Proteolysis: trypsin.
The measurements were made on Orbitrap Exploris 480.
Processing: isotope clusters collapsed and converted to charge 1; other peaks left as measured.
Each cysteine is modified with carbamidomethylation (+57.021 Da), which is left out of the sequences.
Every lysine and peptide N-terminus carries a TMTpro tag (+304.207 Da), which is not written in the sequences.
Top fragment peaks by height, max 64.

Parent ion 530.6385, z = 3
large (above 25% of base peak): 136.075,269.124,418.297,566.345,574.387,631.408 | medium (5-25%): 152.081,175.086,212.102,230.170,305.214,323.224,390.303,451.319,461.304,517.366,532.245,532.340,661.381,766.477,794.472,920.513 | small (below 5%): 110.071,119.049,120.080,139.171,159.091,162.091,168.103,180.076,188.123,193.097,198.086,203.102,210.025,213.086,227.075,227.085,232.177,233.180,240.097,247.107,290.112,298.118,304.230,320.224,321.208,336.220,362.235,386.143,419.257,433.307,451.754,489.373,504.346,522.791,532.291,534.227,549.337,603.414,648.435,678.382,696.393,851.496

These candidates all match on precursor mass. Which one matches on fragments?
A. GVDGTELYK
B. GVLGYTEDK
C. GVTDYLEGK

Pick B, GVLGYTEDK. b and y ion matches: 3 for A, 7 for B and 3 for C.

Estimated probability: 99%
Assignments: y1 451.319; y2 566.345; b1 362.235; b2 461.304; b3 574.387; b4 631.408; b5 794.472; a2 433.307; a4 603.414; a5 766.477; Imm-Y 136.075; cleaved tag 305.214